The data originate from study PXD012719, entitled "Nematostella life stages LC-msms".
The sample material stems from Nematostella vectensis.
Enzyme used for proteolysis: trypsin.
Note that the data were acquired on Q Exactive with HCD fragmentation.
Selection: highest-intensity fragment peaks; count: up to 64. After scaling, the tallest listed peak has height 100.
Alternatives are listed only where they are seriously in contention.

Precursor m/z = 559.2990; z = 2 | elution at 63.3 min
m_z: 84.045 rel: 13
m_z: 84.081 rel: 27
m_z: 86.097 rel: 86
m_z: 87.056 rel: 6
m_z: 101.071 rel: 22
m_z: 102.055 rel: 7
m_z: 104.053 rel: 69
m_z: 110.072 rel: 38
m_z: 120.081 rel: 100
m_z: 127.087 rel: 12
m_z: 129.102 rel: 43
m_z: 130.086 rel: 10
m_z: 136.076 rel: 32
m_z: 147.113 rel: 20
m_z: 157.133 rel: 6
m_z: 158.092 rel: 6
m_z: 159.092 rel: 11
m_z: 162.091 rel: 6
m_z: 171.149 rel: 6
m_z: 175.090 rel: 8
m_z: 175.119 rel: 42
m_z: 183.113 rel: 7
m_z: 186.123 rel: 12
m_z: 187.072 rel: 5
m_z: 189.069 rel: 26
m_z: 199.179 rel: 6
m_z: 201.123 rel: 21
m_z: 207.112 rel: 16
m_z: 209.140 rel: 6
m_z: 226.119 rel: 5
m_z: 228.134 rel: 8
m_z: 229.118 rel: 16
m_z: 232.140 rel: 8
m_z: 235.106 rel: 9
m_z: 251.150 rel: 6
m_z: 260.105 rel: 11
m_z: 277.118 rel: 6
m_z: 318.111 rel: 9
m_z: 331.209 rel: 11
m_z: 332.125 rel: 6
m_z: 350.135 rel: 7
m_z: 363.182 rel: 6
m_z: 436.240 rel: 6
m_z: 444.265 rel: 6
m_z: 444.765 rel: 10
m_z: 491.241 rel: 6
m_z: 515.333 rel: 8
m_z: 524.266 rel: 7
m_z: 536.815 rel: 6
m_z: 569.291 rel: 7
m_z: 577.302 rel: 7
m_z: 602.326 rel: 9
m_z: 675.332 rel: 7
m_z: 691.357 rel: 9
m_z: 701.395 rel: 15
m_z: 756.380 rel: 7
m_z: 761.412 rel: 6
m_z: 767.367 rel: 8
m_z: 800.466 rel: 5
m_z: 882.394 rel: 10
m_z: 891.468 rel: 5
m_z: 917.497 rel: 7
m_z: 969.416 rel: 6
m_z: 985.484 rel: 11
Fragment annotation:
86.10: immonium L/I
104.05: immonium M
129.10: y1-H2O
84.08: immonium K-NH3
101.07: immonium Q
201.12: a2
147.11: y1
229.12: b2
84.05: immonium E-H2O
130.09: y1-NH3
577.30: y5
102.06: immonium E
524.27: b5-NH3
761.41: y7
436.24: y8-H2O²⁺
332.13: internal-MAE
Suggested sequence: LDQAIVMAEK [55%]
Measured neutral mass: 1116.583 Da